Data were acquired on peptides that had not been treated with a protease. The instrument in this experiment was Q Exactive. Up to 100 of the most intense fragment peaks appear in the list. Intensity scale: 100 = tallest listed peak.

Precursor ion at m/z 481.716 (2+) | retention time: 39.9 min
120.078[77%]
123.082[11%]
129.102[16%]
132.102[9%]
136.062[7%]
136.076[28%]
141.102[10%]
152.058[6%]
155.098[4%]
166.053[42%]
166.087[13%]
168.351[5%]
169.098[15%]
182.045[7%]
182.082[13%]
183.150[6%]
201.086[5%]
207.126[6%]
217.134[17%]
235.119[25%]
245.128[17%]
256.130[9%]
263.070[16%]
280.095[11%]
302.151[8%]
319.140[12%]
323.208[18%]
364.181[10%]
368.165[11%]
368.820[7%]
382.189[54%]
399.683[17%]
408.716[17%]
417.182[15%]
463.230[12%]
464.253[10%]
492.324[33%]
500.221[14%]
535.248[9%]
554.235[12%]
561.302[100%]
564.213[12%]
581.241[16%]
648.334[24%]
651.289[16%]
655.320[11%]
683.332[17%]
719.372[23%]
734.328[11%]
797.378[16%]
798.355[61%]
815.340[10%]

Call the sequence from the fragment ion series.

The neutral mass of the precursor (m/z 481.716, 2+) is 961.417 Da.

The y-ion series, read from the C-terminus, with a start of 19.018 (water plus a proton):
y1 166.053: +147.035 = M(+15.99)
y2 280.095: +114.042 = N
y ion 581.241: +301.146 = a stretch that the mass alone does not identify
y ion 815.340: +234.099 = possibly A + Y, or F + S, or H + P
From the end of the y ladder to the whole peptide (MH+): 147.08 = F

b ladder from the N-terminus, baseline proton = 1.007:
b2 245.128: +244.121 = possibly F + P, or L/I + M
b3 382.189: +137.061 = H
b ion 683.332: +301.143 = a stretch that the mass alone does not identify
b ion 797.378: +114.046 = N
(MH+ - H2O) less the final b ion: 147.04 = M(+15.99)

Across the two ladders, b 245.128 to the complement of y 815.340: 97.04 = P

Putting the steps together: FPH[301.143 Da]NM(ox). This is not a full sequence.

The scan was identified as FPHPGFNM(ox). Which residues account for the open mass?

- PGF: calculated 301.143, observed 301.143
Calculated mass 961.412 Da; observed 961.417 Da.

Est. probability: 99%
Assigned peaks: 166.053 y1; 217.134 a2; 245.128 b2; 263.070 y2-NH3; 280.095 y2; 302.151 internal PGF; 319.140 internal GFN; 364.181 b3-H2O; 382.189 b3; 564.213 y5-NH3; 581.241 y5; 683.332 b6; 797.378 b7; 815.340 y7
Likely co-fragmented peptide: FPASPPKGY, charge 2, m/z 482.25; its peaks: 182.082 y1; 464.253 y4; 561.302 y5; 648.334 y6; 719.372 y7